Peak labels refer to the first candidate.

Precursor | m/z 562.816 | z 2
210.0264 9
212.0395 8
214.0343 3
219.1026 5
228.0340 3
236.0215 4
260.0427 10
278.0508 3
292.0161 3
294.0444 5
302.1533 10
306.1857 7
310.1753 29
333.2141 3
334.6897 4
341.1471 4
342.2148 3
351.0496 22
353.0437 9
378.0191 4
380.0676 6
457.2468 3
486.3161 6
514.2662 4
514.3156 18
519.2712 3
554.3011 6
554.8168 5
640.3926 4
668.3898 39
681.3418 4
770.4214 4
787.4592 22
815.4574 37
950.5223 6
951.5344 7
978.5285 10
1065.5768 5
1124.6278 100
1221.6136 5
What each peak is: prec = 1124.6278, b6 = 668.3898, b7 = 815.4574, y2 = 310.1753, a7 = 787.4592, b4 = 514.3156, internal-FPG = 302.1533, b8 = 978.5285, b5^2 = 306.1857, a8 = 950.5223, prec-NH3^2 = 554.3011, a4 = 486.3161, y4 = 514.2662, a6 = 640.3926, y3 = 457.2468
Ranking:
- RPLFPGFYK [99%]
Calculated monoisotopic mass: 1123.6179 Da | Protein's organism: Saccharomyces cerevisiae

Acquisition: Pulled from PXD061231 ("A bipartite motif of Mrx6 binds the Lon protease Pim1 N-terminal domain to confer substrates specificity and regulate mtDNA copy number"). The biological material was derived from Saccharomyces cerevisiae. Sample conditions: material: mitochondria. The proteins had been digested by trypsin. Mass spectrometer: impact II. Charge deconvolution was applied to those fragments whose charge was readable.